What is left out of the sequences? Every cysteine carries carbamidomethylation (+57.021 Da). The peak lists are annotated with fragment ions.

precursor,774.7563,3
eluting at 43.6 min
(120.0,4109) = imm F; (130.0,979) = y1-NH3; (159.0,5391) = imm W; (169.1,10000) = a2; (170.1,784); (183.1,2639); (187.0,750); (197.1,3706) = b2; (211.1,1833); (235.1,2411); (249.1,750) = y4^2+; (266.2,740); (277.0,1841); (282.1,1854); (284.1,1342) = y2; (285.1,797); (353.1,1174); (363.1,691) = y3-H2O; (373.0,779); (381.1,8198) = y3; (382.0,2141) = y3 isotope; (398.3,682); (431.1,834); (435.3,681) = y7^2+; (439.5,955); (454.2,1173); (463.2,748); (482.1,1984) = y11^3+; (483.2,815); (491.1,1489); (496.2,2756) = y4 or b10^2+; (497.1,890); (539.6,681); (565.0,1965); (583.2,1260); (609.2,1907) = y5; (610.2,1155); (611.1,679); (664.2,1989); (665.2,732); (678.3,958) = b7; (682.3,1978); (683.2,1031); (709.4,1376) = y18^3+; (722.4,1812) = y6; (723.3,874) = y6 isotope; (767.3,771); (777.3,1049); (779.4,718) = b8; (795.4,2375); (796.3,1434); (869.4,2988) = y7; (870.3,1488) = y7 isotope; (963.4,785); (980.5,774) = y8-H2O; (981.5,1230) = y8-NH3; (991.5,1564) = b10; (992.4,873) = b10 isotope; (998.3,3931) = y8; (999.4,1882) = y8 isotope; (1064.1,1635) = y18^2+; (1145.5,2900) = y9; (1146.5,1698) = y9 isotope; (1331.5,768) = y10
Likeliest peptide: PVPLAAETVLWFEFLLDPHK
Assignment confidence: 0.99
PTMs: none
Formula: C114H168N24O28
Theoretical neutral mass: 2321.2460 Da
Matched intensity: 64%
Bonds covered: 13 of 19
Protein: Integrator complex subunit 8 (IntS8, A1ZAK1)
Position in protein: 9-28
Taxon: Drosophila melanogaster
Measured neutral mass: 2321.247 Da
Residues whose order the peaks leave open: P1-V2, P3-E7, H19-K20

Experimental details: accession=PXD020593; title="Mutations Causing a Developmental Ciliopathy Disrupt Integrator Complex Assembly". Organisms in this study: Drosophila melanogaster and Homo sapiens. Cleavage enzyme: trypsin. Source instrument: Orbitrap Fusion. Fragments were measured at unit resolution, so match them within 0.5 m/z.